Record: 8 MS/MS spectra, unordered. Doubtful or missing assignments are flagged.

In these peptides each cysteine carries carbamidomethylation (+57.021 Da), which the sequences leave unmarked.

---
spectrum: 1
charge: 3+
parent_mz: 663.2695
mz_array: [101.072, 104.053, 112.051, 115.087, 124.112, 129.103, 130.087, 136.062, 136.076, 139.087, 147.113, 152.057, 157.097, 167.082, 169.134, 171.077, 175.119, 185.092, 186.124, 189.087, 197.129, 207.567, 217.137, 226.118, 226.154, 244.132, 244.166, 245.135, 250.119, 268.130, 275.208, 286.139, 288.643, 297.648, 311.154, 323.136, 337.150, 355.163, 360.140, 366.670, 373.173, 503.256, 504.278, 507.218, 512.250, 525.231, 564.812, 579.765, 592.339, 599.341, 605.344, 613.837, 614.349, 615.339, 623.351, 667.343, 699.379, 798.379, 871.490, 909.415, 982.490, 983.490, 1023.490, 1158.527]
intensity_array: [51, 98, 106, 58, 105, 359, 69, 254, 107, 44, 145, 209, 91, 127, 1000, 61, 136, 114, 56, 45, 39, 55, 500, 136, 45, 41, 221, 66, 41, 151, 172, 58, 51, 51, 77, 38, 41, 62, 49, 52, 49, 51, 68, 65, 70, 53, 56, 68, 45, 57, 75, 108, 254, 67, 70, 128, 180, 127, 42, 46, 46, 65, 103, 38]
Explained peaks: no ion series assigned
Candidate sequences: unknown

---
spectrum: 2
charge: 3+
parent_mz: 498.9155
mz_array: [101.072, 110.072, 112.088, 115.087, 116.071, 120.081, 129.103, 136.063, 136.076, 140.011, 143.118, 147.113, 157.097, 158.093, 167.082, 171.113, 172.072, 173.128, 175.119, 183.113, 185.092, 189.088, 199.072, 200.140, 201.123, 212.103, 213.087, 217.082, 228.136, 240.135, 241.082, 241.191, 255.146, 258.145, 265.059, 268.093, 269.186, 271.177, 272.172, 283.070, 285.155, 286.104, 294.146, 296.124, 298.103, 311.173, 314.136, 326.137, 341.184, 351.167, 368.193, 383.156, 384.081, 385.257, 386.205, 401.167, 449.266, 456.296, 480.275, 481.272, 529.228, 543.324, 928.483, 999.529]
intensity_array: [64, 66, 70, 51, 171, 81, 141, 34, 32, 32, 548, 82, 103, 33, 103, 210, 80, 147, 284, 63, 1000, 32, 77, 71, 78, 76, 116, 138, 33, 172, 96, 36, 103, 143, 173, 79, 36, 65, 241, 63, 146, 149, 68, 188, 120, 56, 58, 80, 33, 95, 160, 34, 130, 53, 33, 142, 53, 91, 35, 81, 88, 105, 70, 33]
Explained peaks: 175.119 (y1+); 272.172 (y2+); 385.257 (y3+); 456.296 (y4+); 543.324 (y5+); 171.113 (b2+); 285.155 (b3+); 158.093 (y1-NH3+); 255.146 (y2-NH3+); 928.483 (y9-H3PO4+); 999.529 (y10-H3PO4+); 143.118 (a2+); 386.205 (internal NIAS); 101.072 (immonium Q); 112.088 (immonium R-NH3)
Candidate sequences:
1) LGNIASQS[Phospho]TSAIPR | 0.50
2) LGNIAS[Phospho]QSTSAIPR | 0.25
3) LGNIASQST[Phospho]SAIPR | 0.20
The peaks do not settle the modification site.

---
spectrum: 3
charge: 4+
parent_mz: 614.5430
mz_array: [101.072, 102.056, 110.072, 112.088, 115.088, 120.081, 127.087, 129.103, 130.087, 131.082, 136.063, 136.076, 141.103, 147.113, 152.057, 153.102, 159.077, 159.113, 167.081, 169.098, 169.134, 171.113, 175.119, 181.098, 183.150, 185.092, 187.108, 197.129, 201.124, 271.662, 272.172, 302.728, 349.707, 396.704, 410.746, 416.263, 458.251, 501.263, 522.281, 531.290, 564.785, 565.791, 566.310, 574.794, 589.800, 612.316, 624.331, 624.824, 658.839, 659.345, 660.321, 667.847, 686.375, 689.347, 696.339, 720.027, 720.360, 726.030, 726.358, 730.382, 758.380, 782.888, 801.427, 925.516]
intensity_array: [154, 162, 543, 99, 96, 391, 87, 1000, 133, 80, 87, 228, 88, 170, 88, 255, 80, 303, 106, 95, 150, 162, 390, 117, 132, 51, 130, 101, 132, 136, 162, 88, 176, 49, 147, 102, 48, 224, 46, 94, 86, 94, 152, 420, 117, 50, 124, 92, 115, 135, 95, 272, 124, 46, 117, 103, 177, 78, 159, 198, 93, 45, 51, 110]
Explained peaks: no ion series assigned
Candidate sequences: not identified

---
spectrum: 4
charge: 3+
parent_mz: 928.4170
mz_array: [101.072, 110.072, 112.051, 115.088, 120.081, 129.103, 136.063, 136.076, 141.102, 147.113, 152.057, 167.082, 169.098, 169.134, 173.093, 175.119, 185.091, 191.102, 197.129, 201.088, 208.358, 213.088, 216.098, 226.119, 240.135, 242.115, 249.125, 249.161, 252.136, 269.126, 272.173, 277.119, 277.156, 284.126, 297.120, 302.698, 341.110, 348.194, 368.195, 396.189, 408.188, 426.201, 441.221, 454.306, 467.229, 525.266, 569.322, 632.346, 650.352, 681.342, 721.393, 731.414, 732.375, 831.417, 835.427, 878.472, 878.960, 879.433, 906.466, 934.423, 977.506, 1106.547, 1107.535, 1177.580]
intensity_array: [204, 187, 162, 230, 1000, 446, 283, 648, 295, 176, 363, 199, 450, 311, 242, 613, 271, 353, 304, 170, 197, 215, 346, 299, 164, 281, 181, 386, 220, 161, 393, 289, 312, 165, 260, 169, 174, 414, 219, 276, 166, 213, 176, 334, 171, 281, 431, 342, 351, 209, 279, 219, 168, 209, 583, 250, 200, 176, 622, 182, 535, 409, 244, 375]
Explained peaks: no ion series assigned
Candidate sequences: none found

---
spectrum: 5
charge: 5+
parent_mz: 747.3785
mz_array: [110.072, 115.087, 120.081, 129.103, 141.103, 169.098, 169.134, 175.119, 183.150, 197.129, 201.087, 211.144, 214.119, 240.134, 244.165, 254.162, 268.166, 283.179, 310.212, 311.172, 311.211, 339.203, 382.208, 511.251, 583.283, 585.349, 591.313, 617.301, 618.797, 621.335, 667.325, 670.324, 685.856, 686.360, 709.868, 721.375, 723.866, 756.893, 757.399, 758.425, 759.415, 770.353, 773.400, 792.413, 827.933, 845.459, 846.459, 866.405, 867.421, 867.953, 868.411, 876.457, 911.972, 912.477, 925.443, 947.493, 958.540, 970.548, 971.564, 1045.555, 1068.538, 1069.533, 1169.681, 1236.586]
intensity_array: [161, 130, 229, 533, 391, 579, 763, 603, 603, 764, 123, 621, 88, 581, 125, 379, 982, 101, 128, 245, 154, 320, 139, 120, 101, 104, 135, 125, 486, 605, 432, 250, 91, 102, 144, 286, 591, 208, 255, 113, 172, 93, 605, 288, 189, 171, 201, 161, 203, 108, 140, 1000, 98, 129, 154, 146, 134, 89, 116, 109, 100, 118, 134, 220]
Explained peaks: no ion series assigned
Candidate sequences: unassigned

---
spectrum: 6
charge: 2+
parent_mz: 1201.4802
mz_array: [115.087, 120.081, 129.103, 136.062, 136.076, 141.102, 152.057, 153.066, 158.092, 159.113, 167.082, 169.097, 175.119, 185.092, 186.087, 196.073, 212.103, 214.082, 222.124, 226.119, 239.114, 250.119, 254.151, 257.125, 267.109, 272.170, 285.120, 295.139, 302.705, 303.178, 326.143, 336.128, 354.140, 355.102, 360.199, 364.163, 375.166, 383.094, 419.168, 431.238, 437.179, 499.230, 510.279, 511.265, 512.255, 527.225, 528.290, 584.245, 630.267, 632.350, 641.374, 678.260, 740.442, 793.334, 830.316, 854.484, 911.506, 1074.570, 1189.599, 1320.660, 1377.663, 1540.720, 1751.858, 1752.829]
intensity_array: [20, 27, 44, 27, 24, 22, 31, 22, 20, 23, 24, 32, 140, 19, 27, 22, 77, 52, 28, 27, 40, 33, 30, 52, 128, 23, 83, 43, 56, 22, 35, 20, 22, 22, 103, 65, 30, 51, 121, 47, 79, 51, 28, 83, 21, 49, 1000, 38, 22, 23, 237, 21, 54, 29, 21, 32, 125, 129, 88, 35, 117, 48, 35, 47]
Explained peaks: 175.119 (y1+); 303.178 (y2+); 360.199 (y3+); 431.238 (y4+); 528.290 (y5+); 641.374 (y6+); 740.442 (y7+); 854.484 (y8+); 911.506 (y9+); 1074.570 (y10+); 1189.599 (y11+); 1377.663 (y13+); 1540.720 (y14+); 383.094 (b4+); 158.092 (y1-NH3+); 511.265 (y5-NH3+); 214.082 (b3-H3PO4+); 285.120 (b4-H3PO4+); 355.102 (a4+); 141.102 (internal PA-CO); 169.097 (internal PA); 186.087 (internal GQ); 212.103 (internal PN); 226.119 (internal PAG); 257.125 (internal AGQ); 375.166 (internal PNY); 678.260 (internal PNYGMD); 136.076 (immonium Y)
Candidate sequences:
1) SS[Phospho]GAST[Phospho]PNYGMDYGNVLPAGQR | 0.50
2) S[Phospho]SGAST[Phospho]PNYGMDYGNVLPAGQR | 0.20
3) SS[Phospho]GAS[Phospho]TPNYGMDYGNVLPAGQR | 0.15
4) S[Phospho]SGAS[Phospho]TPNYGMDYGNVLPAGQR | 0.10
The peaks do not settle the modification site.

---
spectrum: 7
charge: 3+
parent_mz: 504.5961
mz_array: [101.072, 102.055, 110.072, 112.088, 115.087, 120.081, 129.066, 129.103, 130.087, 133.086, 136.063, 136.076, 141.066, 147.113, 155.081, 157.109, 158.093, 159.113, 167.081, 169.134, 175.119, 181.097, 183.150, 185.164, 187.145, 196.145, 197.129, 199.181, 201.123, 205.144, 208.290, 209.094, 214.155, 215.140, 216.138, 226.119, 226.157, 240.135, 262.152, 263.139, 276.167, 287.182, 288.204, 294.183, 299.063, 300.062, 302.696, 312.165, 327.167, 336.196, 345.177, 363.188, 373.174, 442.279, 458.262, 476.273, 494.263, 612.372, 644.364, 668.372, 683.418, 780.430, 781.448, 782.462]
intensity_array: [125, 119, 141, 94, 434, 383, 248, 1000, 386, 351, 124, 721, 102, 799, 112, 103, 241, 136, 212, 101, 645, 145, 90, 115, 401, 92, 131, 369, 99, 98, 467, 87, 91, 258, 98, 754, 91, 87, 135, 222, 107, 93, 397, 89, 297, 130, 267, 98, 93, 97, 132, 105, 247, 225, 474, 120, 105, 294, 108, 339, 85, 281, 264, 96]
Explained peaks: 147.113 (y1+); 363.188 (y3+); 476.273 (y4+); 226.157 (b2+); 612.372 (b6+); 683.418 (b7+); 129.103 (y1-H2O+); 130.087 (y1-NH3+); 345.177 (y3-H2O+); 458.262 (y4-H2O+); 644.364 (y6-H3PO4+); 102.055 (immonium E)
Candidate sequences:
1) KPTITAASS[Phospho]VISEK | 0.60
2) KPTITAAS[Phospho]SVISEK | 0.30
3) KPTITAASSVIS[Phospho]EK | 0.05
The peaks do not settle the modification site.

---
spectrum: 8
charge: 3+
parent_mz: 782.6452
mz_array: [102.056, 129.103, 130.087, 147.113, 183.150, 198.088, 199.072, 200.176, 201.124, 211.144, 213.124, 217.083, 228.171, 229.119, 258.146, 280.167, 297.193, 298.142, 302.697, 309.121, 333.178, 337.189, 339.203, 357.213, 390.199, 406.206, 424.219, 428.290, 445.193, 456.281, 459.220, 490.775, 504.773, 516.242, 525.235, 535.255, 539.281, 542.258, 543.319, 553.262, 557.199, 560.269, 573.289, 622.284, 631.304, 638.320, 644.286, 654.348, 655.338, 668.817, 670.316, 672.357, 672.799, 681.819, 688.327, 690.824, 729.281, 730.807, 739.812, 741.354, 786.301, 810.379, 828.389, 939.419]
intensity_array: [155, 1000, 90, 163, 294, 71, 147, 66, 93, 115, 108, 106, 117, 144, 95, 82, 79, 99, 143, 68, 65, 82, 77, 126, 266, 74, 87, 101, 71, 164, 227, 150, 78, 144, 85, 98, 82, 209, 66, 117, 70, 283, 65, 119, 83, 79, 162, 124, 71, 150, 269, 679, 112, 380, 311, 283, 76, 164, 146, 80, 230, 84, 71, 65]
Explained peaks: 147.113 (y1+); 333.178 (y3+); 390.199 (y4+); 557.199 (y5+); 729.281 (y7+); 786.301 (y8+); 228.171 (b2+); 357.213 (b3+); 456.281 (b4+); 543.319 (b5+); 672.357 (b6+); 129.103 (y1-H2O+); 130.087 (y1-NH3+); 258.146 (y2-H2O+); 459.220 (y5-H3PO4+); 560.269 (y6-H3PO4+); 631.304 (y7-H3PO4+); 688.327 (y8-H3PO4+); 211.144 (b2-NH3+); 339.203 (b3-H2O+); 654.348 (b6-H2O+); 655.338 (b6-NH3+); 516.242 (b9-H2O++); 504.773 (b10-H3PO4++); 200.176 (a2+); 428.290 (a4+); 445.193 (internal EVSE); 102.056 (immonium E)
Candidate sequences:
1) KVEVSEPLS[Phospho]GSES[Phospho]AGATS[Phospho]GGEK | 0.55
2) KVEVSEPLS[Phospho]GS[Phospho]ESAGATS[Phospho]GGEK | 0.25
3) KVEVSEPLSGS[Phospho]ES[Phospho]AGATS[Phospho]GGEK | 0.15
The peaks do not settle the modification site.

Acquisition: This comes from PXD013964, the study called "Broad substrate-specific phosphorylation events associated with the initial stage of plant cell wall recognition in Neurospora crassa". The sample comes from Neurospora crassa. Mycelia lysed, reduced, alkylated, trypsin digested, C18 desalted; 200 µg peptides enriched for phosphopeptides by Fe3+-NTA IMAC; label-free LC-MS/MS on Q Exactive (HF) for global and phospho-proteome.